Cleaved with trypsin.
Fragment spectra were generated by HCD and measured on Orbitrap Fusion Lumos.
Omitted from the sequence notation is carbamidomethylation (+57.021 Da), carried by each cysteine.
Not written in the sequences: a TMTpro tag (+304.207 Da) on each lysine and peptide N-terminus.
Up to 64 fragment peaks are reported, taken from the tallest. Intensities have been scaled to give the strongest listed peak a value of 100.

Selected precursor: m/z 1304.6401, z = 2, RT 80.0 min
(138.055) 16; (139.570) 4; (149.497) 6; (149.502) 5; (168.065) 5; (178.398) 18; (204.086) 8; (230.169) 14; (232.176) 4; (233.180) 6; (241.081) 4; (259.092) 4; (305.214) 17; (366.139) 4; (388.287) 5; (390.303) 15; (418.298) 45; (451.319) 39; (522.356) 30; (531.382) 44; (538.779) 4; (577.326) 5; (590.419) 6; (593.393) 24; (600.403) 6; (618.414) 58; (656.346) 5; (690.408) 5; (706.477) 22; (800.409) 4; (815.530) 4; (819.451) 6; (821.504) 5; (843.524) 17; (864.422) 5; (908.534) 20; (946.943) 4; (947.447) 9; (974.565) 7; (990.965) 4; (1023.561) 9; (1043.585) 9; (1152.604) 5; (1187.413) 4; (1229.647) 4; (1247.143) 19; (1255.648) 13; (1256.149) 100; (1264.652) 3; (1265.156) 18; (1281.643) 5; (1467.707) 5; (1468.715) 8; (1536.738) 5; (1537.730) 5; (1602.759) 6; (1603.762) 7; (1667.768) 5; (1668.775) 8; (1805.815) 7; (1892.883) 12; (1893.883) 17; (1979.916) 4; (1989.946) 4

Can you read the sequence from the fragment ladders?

At charge 2+, a precursor m/z of 1304.6401 gives a neutral mass of 2607.266 Da.

From a start of water plus a proton (19.018), the y ions read from the C-terminal end:
y1 451.319: +432.301 = K(+304.21)
y2 522.356: +71.037 = A
y3 593.393: +71.037 = A
y4 706.477: +113.084 = L/I
y5 821.504: +115.027 = D
y6 908.534: +87.030 = S
y7 1023.561: +115.027 = D
y8 1152.604: +129.043 = E
y9 1281.643: +129.039 = E
y(n) 1467.707: +186.064 = perhaps W, or A + D, or E + G (order unknown)
MH+ minus the last y ion: 1140.57 = a stretch of undetermined residues

The b ions, taken from the N-terminus, build up from a proton (1.007):
b1 418.298: +417.291 = L/I with the terminal +304.21
b2 531.382: +113.084 = L/I
b3 618.414: +87.032 = S
b5 843.524: +225.110 = perhaps P + Q (order unknown)
b6 974.565: +131.041 = M

Given the precursor mass, the b ion at 974.565 and the y ion at 1467.707 break bonds that are 167.01 apart: S(+79.97)

So far the sequence reads LLS[gap 225.110]MS[Phospho][gap 186.064]EEDSDLAAK, with masses in place of the unread parts. Leu and Ile weigh the same, so both are written L.

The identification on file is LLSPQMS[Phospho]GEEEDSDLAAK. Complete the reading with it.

225.110 Da is PQ, whose residues add up to 225.111.
186.064 Da is GE, whose residues add up to 186.064.
Total: 2607.264 Da calculated, 2607.266 Da from the precursor.

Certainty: firm, 99%
Annotation: int. EE-H2O 241.081; int. EE 259.092; whole tag 305.214; a1 390.303; b1 418.298; y1 451.319; y2 522.356; b2 531.382; a3 590.419; y3 593.393; b3-H2O 600.403; b3 618.414; y4 706.477; a5 815.530; y5 821.504; b5 843.524; y6 908.534; y15-H3PO4++ 946.943; y15-H3PO4++ isotope 947.447; b6 974.565; y7 1023.561; b7-H3PO4 1043.585; y8 1152.604; b9-H3PO4 1229.647; p-H3PO4++ 1255.648; y9 1281.643; y11 1467.707; y11 isotope 1468.715; y12-H3PO4 1536.738; y12-H3PO4 isotope 1537.730; b12-H3PO4 1602.759; b12-H3PO4 isotope 1603.762; y13-H3PO4 1667.768; y13-H3PO4 isotope 1668.775; y15-H3PO4 1892.883; y15-H3PO4 isotope 1893.883; y16-H3PO4 1979.916